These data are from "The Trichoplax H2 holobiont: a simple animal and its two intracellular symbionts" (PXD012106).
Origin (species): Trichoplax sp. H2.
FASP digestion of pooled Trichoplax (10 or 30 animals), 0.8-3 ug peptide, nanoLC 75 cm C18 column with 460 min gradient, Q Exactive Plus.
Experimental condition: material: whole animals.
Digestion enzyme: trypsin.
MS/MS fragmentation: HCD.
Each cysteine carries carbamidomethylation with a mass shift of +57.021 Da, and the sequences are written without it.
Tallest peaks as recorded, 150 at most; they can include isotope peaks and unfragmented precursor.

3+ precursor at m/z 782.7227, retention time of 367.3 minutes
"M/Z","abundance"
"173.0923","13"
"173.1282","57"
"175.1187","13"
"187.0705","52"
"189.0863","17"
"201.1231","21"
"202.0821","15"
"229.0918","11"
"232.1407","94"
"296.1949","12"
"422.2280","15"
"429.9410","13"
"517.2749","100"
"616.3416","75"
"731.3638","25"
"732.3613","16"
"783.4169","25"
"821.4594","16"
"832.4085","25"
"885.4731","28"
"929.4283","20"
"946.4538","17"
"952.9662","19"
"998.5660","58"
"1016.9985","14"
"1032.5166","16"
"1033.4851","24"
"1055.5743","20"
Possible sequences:
- TSLAARVDALGEESNTDVGIDGR, 99%
Formula: C95H160N30O39
Theoretical neutral mass: 2345.1459 Da
Intensity explained: 81%
From protein: Nucleolar protein 58 (TRIADDRAFT_30778, B3S885)
Position in protein: 367-389
Neutral mass: 2345.146 Da
Labelled peaks: y1 at 175.12 | y2 at 232.14 | y5 at 517.27 | y6 at 616.34 | y7 at 731.36 | y8 at 832.41 | y9 at 946.45 | y10 at 1033.49 | b2 at 189.09 | b9 at 885.47 | b10 at 998.57 | b11 at 1055.57 | y9-NH3 at 929.43 | internal-SL-CO at 173.13 | internal-DA at 187.07 | internal-SL at 201.12 | internal-SN at 202.08 | y7 isotope at 732.36